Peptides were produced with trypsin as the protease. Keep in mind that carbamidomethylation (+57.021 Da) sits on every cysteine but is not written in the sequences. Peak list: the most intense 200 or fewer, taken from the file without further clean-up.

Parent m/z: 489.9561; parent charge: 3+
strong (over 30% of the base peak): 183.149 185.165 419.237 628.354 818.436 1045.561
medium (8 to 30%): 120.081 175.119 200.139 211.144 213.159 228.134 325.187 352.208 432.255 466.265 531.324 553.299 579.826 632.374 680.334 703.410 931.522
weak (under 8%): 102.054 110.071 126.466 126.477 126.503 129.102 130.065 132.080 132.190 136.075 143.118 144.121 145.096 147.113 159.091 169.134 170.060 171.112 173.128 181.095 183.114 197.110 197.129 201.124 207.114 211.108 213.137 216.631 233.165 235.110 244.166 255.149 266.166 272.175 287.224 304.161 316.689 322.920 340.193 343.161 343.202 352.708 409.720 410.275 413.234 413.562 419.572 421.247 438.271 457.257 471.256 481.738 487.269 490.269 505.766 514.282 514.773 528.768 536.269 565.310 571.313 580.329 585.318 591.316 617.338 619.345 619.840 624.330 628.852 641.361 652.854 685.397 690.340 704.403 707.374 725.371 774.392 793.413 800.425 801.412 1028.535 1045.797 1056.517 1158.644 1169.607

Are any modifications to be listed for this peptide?
None to report.

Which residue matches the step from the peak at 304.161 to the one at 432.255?
The observed gap, 128.094, agrees with the residue mass of lysine (K), 128.095.

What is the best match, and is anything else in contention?
VLPLNLDATVKER
Match confidence: confident
Competing matches: none found

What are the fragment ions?
1045.561: y9
185.165: a2
818.436: y7
183.149: internal-LP-CO
628.354: y11++
419.237: y11+++
703.410: y6
579.826: y10++
325.187: internal-PLN
931.522: y8
211.144: internal-LP
213.159: b2
632.374: y5
432.255: y3
200.139: internal-LN-CO
531.324: y4
228.134: internal-LN
553.299: internal-PLNLD
352.208: y6++
175.119: y1
466.265: y8++
1158.644: y10
628.852: y11++ M+1
419.572: y11+++ M+1
1028.535: y9-NH3
304.161: y2
438.271: internal-LPLN
514.773: y9-NH3++
619.840: y11-NH3++
514.282: y9-H2O++
343.161: internal-NLD
800.425: y7-H2O
409.720: y7++
266.166: y4++
343.202: y6-H2O++
316.689: y5++
580.329: y10++ M+1
801.412: y7-NH3
571.313: y10-NH3++
183.114: internal-TV-H2O
173.128: internal-TV-CO
685.397: y6-H2O
624.330: internal-PLNLDA
619.345: y11-H2O++
216.631: y3++
201.124: internal-TV
457.257: y8-H2O++
102.054: E immonium
352.708: y6++ M+1